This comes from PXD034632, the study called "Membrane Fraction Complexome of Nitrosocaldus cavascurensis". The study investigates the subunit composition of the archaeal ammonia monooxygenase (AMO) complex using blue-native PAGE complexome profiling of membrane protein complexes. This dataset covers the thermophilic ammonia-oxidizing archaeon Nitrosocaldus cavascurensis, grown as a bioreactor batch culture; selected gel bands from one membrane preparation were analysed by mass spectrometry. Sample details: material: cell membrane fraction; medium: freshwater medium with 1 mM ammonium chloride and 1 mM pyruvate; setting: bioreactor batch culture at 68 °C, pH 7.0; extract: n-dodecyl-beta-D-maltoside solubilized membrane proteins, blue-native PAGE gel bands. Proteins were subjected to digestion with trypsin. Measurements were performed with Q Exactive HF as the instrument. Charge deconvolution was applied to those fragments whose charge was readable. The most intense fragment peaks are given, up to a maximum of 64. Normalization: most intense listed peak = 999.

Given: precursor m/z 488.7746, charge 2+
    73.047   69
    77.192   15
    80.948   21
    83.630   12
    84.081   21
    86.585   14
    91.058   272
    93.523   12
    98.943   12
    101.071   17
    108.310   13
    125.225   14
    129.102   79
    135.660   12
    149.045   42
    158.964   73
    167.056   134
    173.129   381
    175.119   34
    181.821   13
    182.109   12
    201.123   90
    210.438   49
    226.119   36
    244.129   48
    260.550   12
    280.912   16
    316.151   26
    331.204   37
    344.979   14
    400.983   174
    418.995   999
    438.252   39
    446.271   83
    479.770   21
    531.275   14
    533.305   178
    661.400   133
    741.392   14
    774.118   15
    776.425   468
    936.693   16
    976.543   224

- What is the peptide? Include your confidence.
  TVDKSTVAR
Posterior probability: 99%

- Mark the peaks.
  84.081 K-NH3 immonium; 173.129 a2; 175.119 y1; 201.123 b2; 316.151 b3; 331.204 y6++; 438.252 y8++; 446.271 y4; 479.770 p-H2O++; 531.275 b5; 533.305 y5; 661.400 y6; 776.425 y7; 976.543 p